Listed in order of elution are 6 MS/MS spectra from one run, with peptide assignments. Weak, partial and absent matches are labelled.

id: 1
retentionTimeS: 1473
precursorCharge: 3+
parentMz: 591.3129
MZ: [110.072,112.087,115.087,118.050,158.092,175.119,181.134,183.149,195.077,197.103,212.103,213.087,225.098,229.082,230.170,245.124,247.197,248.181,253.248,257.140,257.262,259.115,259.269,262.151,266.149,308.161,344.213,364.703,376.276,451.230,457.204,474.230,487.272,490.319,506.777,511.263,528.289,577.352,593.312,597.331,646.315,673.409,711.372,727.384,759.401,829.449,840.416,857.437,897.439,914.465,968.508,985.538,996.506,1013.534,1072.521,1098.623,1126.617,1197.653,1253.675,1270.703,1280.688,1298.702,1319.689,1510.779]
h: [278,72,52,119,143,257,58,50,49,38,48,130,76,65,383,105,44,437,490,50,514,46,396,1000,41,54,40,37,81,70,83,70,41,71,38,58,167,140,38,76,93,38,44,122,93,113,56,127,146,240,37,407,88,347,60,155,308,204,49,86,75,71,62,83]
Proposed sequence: [+229.1629]-NNRNEGVLATPDSR
Posterior probability: 99%
Runners-up: n/a
Organism: Pisum sativum
Observed mass: 1770.917 Da
Residues the ladder does not order: N2-N4, P11-D12
Annotated peaks: 262.151 -> y2; 985.538 -> a7; 230.170 -> intact tag; 1013.534 -> b7; 1126.617 -> b8; 175.119 -> y1; 914.465 -> b6; 1197.653 -> b9; 1098.623 -> a8; 897.439 -> b6-NH3; 158.092 -> y1-NH3; 213.087 -> PD internal; 857.437 -> b5; 829.449 -> a5; 245.124 -> y2-NH3; 646.315 -> y6; 759.401 -> y7; 996.506 -> b7-NH3; 1270.703 -> a10; 457.204 -> y4-NH3; 1510.779 -> b12; 597.331 -> b3-NH3; 1280.688 -> b10-H2O; 112.087 -> imm(R-NH3); 1298.702 -> b10; 474.230 -> y4; 840.416 -> b5-NH3; 711.372 -> b4-NH3; 344.213 -> b1; 364.703 -> b4(2+)

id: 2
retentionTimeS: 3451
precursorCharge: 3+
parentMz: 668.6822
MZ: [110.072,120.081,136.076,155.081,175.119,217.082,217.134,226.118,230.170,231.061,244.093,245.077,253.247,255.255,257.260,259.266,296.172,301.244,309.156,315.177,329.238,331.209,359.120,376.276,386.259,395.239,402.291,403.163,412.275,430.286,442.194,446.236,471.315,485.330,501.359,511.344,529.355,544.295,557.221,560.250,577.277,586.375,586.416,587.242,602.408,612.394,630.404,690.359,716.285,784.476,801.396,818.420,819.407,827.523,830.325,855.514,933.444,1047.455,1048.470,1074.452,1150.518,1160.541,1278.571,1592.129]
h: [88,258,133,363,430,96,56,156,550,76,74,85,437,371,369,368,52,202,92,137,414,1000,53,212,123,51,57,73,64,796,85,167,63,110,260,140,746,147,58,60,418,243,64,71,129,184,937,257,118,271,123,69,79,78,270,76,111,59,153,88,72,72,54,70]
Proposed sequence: [+229.1629]-VTVTPGATDDQIMDGVR
Posterior probability: 99%
Runners-up: n/a
Observed mass: 2003.025 Da
Residues the ladder does not order: P5-G6, G15-V16
Annotated peaks: 331.209 -> y3; 630.404 -> b4; 430.286 -> b2; 529.355 -> b3; 230.170 -> intact tag; 175.119 -> y1; 577.277 -> y5; 329.238 -> b1; 155.081 -> PG internal; 784.476 -> b6; 501.359 -> a3; 690.359 -> y6; 301.244 -> a1; 612.394 -> b4-H2O; 446.236 -> y4; 226.118 -> PGA internal; 1048.470 -> y9; 511.344 -> b3-H2O; 602.408 -> a4; 801.396 -> y7-NH3; 933.444 -> y8; 217.082 -> TD internal; 442.194 -> PGATD internal; 827.523 -> a7; 231.061 -> DD internal; 855.514 -> b7; 244.093 -> DQ internal; 403.163 -> MDGV internal; 818.420 -> y7; 412.275 -> b2-H2O; 560.250 -> y5-NH3; 557.221 -> PGATDD internal; 402.291 -> a2; 359.120 -> DDQ internal

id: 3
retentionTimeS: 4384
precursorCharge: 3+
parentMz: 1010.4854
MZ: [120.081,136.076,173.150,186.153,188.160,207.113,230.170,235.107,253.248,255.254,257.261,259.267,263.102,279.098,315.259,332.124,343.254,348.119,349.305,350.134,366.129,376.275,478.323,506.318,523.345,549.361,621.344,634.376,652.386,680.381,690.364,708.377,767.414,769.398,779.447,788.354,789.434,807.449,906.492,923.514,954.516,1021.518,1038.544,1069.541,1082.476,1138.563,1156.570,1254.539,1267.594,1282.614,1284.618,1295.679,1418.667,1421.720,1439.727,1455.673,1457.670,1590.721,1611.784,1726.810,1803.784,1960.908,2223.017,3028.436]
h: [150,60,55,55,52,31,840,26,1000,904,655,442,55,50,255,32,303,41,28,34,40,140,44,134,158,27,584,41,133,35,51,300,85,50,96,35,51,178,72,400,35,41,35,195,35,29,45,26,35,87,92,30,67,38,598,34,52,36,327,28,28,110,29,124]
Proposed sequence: [+229.1629]-LYDSVFDSFDGDGSGTVDRDEFK[+229.1629]
Posterior probability: 99%
Runners-up: n/a
Organism: Pisum sativum
Observed mass: 3028.434 Da
Residues the ladder does not order: G11-D12, G13-S14, G15-V17
Annotated peaks: 230.170 -> intact tag; 1439.727 -> y11; 621.344 -> b3; 923.514 -> y5; 1611.784 -> y13; 343.254 -> b1; 708.377 -> b4; 315.259 -> a1; 1069.541 -> b7; 807.449 -> b5; 523.345 -> y2; 120.081 -> imm(F); 376.275 -> y1; 506.318 -> b2; 652.386 -> y3; 1960.908 -> y16; 779.447 -> a5; 767.414 -> y4; 906.492 -> y5-NH3; 1418.667 -> b10; 136.076 -> imm(Y); 263.102 -> FD internal; 1457.670 -> b11-H2O; 690.364 -> b4-H2O; 789.434 -> b5-H2O; 279.098 -> YD internal; 1156.570 -> b8; 478.323 -> a2; 634.376 -> y3-H2O; 1021.518 -> y6-NH3; 348.119 -> YDS-H2O internal; 366.129 -> YDS internal; 1421.720 -> y11-H2O; 1590.721 -> b12; 954.516 -> b6; 680.381 -> a4; 1038.544 -> y6; 350.134 -> FDS internal; 332.124 -> FDS-H2O internal; 207.113 -> SF-CO internal; 1295.679 -> y9; 2223.017 -> y18; 1138.563 -> b8-H2O; 1726.810 -> y14; 235.107 -> SF internal

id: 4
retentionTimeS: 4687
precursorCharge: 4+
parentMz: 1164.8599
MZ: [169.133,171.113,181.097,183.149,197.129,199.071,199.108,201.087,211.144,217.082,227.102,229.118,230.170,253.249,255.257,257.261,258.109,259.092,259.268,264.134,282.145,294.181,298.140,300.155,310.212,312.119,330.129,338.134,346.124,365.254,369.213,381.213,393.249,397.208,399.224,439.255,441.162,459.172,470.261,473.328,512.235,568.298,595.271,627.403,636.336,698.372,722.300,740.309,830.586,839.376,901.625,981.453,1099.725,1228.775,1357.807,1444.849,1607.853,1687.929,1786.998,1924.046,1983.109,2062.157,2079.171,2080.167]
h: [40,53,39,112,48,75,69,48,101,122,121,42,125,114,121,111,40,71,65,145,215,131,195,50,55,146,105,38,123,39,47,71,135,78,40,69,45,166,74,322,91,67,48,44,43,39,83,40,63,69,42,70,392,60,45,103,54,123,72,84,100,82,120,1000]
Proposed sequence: [+42.0106]-ASEEPTTVAVEQPIVEEPEAVDTLPPVVNESEEPTAK[+229.1629]PK[+229.1629]
Posterior probability: 90%
Runners-up: n/a
Organism: Pisum sativum
Observed mass: 4655.410 Da
Residues the ladder does not order: A1-S2, P5-L24, P26-V27, N29-E30, P34-T35, P38-K39
Annotated peaks: 2080.167 -> y15; 1099.725 -> y6; 473.328 -> y2; 282.145 -> PTT-H2O internal; 298.140 -> PEA internal; 459.172 -> b4; 312.119 -> b3-H2O; 393.249 -> PPVV internal; 294.181 -> PPV internal; 230.170 -> intact tag; 1687.929 -> y11; 346.124 -> SEE internal; 217.082 -> SE internal; 227.102 -> EP internal; 183.149 -> PI-CO internal; 330.129 -> b3; 1444.849 -> y9; 211.144 -> PI internal; 1983.109 -> y14; 512.235 -> PEAVD internal; 2062.157 -> y15-H2O; 397.208 -> PEAV internal; 199.071 -> SE-H2O internal; 470.261 -> PTTVA internal; 1786.998 -> y12; 259.092 -> EE internal; 839.376 -> b8-H2O; 439.255 -> PIVE internal; 199.108 -> PT internal; 568.298 -> PIVEE internal; 830.586 -> y3; 1228.775 -> y7; 310.212 -> PIV internal; 171.113 -> VA internal; 300.155 -> PTT internal; 197.129 -> PV internal; 201.087 -> b2; 441.162 -> b4-H2O; 1357.807 -> y8; 627.403 -> PTAK[+229.1629] internal; 636.336 -> PPVVNE internal; 229.118 -> VE internal; 901.625 -> y4; 169.133 -> PV-CO internal; 399.224 -> PTTV internal; 258.109 -> EQ internal; 740.309 -> b7-H2O; 181.097 -> PT-H2O internal

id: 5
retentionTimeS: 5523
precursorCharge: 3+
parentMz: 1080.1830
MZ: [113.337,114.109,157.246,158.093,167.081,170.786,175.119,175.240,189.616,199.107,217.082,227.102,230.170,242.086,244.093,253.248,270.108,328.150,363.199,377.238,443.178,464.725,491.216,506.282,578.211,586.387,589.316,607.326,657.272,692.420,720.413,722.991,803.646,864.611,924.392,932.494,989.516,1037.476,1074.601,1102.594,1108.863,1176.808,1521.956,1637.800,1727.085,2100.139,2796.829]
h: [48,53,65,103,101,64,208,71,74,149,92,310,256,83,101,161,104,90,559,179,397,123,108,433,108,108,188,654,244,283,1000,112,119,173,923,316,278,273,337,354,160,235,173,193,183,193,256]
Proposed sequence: [+229.1629]-FETIPDGLPETDVDVTQDIPSLC[+45.9877]DSTR
Posterior probability: 90%
Runners-up: n/a
Organism: Pisum sativum
Observed mass: 3237.527 Da
Annotated peaks: 720.413 -> b4; 924.392 -> y8; 607.326 -> b3; 363.199 -> y3; 506.282 -> b2; 443.178 -> PETD internal; 1102.594 -> b8; 1074.601 -> a8; 932.494 -> b6; 227.102 -> PE internal; 692.420 -> a4; 989.516 -> b7; 1037.476 -> y9; 230.170 -> intact tag; 657.272 -> PETDVD internal; 175.119 -> y1; 589.316 -> b3-H2O; 377.238 -> b1; 199.107 -> PE-CO internal; 270.108 -> PDG internal; 158.093 -> y1-NH3; 244.093 -> QD internal; 217.082 -> TD internal; 328.150 -> PET internal

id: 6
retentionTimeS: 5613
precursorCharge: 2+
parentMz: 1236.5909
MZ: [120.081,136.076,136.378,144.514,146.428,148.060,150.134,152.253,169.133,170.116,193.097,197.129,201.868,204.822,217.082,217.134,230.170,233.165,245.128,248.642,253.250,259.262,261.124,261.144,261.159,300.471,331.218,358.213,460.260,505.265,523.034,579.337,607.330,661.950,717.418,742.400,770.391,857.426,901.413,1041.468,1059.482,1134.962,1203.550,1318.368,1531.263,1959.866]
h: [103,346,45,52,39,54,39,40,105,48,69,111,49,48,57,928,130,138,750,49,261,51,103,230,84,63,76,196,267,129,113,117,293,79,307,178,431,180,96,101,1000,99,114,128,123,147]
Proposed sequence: [+229.1629]-ETFYSSDPVIGYTDYPFLE
Posterior probability: 65%
Runners-up: [+229.1629]-ETFYSSDPVLGYTDYPFLE (20%)
These differ only by I and L, which have the same mass.
Observed mass: 2471.167 Da
Annotated peaks for the leading candidate: 1059.482 -> b7; 217.134 -> PF-CO internal; 245.128 -> PF internal; 770.391 -> b4; 136.076 -> imm(Y); 607.330 -> b3; 460.260 -> b2; 261.144 -> y2; 358.213 -> PFL internal; 857.426 -> b5; 742.400 -> a4; 233.165 -> FL-CO internal; 230.170 -> intact tag; 505.265 -> y4; 579.337 -> a3; 197.129 -> PV internal; 169.133 -> PV-CO internal; 120.081 -> imm(F); 261.124 -> YP internal; 1041.468 -> b7-H2O; 261.159 -> FL internal; 331.218 -> a1; 217.082 -> TD internal; 148.060 -> y1

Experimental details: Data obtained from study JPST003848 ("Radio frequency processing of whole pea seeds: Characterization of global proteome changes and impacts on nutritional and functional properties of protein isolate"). The biological material was derived from Lathyrus oleraceus subsp. oleraceus. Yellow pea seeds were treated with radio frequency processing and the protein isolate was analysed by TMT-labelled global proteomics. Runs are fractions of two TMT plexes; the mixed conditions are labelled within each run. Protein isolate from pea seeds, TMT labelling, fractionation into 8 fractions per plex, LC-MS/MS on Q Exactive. The proteins were cleaved with trypsin. The instrument was Q Exactive.